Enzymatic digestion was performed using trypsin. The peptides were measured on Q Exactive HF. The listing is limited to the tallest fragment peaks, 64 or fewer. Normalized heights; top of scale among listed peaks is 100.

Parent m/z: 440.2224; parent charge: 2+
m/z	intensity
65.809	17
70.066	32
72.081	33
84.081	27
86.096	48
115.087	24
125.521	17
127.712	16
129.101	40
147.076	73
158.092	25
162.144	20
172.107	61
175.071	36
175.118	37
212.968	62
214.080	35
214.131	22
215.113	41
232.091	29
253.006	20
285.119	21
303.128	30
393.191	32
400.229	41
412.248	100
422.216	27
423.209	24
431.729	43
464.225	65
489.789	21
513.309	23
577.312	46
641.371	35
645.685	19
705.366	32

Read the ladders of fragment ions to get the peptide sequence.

The 2+ precursor ion, m/z 440.2224, has neutral mass 878.430 Da.

Here is the y series, read from the C-terminus and starting from water plus a proton (19.018):
y1 175.118: +156.100 = R
y3 393.191: +218.073 = maybe A + M(+15.99), or M + S; order not shown
y4 464.225: +71.034 = A
y5 577.312: +113.087 = L/I
y? 705.366: +128.054 = maybe Q, or A + G; order not shown
Spacing between the final y ion and MH+: 174.07 = tentatively S + S

With a proton (1.007) as the starting point, the b ladder from the N-terminus reads:
b? 175.071: +174.064 = tentatively C(+71.04), or S + S
b? 232.091: +57.020 = G
b? 303.128: +71.037 = A

Together the steps give {174.064}GALA{218.073}R, with each open stretch written as its mass. Read L as L or I.

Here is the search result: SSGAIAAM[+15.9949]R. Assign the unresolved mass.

- SS: calculated 174.064, observed 174.064
- AM[+15.9949]: calculated 218.073, observed 218.073
Its calculated mass is 878.428 Da, and the precursor gives 878.430.

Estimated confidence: 0.99
Annotated peaks: 86.10 immonium L/I; 147.08 a2; 158.09 y1-NH3; 175.07 b2; 175.12 y1; 214.08 b3-H2O; 232.09 b3; 285.12 b4-H2O; 303.13 b4; 393.19 y3; 400.23 y4-CH4SO; 464.23 y4; 513.31 y5-CH4SO; 577.31 y5; 641.37 y7-CH4SO; 705.37 y7